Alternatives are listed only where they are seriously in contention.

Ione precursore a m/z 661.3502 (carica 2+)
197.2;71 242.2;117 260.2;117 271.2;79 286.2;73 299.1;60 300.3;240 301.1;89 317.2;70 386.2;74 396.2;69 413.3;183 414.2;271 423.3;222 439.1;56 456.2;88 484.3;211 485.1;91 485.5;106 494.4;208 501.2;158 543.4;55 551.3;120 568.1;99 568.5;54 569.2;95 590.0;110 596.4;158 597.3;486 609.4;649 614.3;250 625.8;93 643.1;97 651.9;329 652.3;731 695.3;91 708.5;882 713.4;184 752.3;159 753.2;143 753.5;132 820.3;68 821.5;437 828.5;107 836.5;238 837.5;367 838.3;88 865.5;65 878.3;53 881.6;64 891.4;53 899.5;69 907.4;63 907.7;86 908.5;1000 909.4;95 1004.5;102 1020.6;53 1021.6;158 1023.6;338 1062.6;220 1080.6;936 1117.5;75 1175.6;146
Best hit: AGLGDSLVDAYLK, confident
Modifications: none
Theoretical neutral mass: 1320.6925 Da
Bond coverage: 12 of 12
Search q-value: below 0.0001
Stretches of unproven order: none
Peaks accounted for: 242.2 is b3, 260.2 is y2, 271.2 is a4, 299.1 is b4, 386.2 is a5, 396.2 is b5-H2O, 414.2 is b5, 423.3 is y3, 494.4 is y4, 501.2 is b6, 596.4 is b7-H2O, 597.3 is y11++, 609.4 is y5, 614.3 is b7, 625.8 is y12++, 652.3 is precursor-H2O++, 695.3 is b8-H2O, 708.5 is y6, 713.4 is b8, 821.5 is y7, 828.5 is b9, 881.6 is b10-H2O, 891.4 is y8-NH3, 899.5 is b10, 908.5 is y8, 909.4 is y8 M+1, 1023.6 is y9, 1062.6 is b11 or y10-H2O, 1080.6 is y10, 1175.6 is b12

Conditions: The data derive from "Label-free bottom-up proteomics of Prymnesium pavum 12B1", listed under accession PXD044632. The analysed material came from Prymnesium parvum. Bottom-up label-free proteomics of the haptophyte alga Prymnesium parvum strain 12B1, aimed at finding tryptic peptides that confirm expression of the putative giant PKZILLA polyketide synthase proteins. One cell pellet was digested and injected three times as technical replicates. Digestion was done with trypsin. Note that the data were acquired on Orbitrap Fusion with CID fragmentation. Fragment m/z values are accurate only to about 0.5.